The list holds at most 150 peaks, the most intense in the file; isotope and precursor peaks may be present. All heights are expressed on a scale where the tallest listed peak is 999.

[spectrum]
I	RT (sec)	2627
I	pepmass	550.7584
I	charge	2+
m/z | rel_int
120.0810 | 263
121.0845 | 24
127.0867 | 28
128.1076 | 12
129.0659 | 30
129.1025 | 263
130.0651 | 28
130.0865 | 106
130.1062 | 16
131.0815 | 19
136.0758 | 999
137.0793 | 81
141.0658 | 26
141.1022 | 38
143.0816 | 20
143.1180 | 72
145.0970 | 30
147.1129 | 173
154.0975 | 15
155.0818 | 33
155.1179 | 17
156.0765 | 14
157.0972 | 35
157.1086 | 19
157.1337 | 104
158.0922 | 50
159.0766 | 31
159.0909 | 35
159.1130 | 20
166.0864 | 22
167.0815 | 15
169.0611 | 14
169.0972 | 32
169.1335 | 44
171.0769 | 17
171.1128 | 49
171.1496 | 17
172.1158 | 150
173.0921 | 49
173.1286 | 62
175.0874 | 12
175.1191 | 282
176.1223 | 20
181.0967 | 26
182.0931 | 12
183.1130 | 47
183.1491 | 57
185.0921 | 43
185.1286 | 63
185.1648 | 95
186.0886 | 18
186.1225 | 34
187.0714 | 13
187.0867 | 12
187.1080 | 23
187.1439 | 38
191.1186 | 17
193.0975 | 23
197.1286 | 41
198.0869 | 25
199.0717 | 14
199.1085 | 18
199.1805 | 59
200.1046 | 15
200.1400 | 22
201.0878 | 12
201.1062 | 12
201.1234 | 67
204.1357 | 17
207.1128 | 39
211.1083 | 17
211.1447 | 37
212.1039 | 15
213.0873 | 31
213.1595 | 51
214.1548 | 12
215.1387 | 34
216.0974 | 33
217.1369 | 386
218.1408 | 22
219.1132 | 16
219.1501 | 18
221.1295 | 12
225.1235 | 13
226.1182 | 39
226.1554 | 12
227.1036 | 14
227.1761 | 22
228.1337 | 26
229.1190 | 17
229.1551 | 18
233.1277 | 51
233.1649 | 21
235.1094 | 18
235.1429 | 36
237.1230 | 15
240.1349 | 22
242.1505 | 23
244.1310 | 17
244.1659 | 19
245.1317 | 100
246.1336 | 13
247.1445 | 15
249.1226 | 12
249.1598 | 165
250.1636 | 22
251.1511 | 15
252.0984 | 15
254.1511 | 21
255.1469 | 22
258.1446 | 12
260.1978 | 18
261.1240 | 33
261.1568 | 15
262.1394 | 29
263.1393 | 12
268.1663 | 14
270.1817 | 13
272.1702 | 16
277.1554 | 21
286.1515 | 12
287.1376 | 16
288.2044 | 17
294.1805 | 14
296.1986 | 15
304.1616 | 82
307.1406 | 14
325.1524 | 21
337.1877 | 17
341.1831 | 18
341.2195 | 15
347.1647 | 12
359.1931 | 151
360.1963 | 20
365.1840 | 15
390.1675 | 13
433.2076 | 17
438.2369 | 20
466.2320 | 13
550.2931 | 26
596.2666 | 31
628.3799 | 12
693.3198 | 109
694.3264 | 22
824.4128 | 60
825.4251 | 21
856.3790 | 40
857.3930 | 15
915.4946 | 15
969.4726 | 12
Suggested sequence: MLYPYEER
Confidence: 0.98
Theoretical neutral mass: 1099.5008 Da; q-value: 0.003; Precursor neutral mass: 1099.502 Da; Stretches of unproven order: none
Peak labels: 136.08 imm Y | 217.14 a2 | 175.12 y1 | 693.32 y5 | 245.13 b2 | 304.16 y2 | 137.08 imm Y isotope | 158.09 y1-NH3 | 856.38 y6 | 596.27 y4 | 694.33 y5 isotope | 218.14 a2 isotope | 176.12 y1 isotope | 157.11 y1-H2O | 433.21 y3 | 287.14 y2-NH3 | 246.13 b2 isotope | 390.17 int(PYE) | 969.47 y7 | 347.16 y5++ | 286.15 y2-H2O

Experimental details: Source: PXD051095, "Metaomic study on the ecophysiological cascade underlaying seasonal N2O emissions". Sample conditions: organism: wastewater treatment plant microbial community; extract: total protein, tryptic peptides. Peptides were produced with trypsin as the protease. The mass spectrometer used was Q Exactive Plus, with HCD as the fragmentation method.